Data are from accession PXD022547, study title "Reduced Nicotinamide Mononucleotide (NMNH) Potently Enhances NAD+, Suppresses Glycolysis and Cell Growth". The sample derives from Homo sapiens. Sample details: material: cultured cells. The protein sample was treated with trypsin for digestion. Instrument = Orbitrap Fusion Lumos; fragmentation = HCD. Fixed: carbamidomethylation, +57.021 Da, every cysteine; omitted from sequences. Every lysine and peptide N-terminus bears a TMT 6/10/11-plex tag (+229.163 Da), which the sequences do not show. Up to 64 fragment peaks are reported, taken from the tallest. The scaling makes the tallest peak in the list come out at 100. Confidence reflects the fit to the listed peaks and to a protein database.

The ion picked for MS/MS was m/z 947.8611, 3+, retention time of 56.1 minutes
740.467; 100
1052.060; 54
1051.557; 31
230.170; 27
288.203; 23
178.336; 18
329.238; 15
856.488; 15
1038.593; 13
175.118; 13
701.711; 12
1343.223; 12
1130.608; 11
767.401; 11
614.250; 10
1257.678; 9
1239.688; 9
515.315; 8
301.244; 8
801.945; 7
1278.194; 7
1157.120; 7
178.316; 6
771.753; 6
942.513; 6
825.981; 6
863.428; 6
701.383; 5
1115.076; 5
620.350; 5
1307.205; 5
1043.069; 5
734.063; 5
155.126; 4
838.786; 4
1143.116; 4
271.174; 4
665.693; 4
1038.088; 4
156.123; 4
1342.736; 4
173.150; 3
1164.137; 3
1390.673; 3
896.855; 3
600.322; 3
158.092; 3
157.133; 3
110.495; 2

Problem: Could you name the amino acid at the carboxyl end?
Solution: Arginine, i.e. R.

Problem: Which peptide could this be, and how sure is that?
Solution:
* VWHDKDKDTSSDPLLELR (99%)

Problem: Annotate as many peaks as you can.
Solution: y1-NH3 158.092, y1 175.118, tag ion 230.170, y2-NH3 271.174, y2 288.203, a1 301.244, b1 329.238, b2 515.315, b6^2+ 620.350, y6 740.467, b4 767.401, y12^2+ 801.945, b8^2+ 856.488, y8 942.513, y14^2+ 1038.088, b12^2+ 1051.557, b12^2+ 13C 1052.060, y10 1130.608, y16^2+ 1164.137, b6 1239.688

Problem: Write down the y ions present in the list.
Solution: y1, y2, y6, y8, y10, y12, y14 and y16.

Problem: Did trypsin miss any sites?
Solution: Uncut after K5 and K7; total 2.

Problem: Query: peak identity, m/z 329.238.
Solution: m/z 329.238 corresponds to b1, i.e. the first residue (V), charge 1+.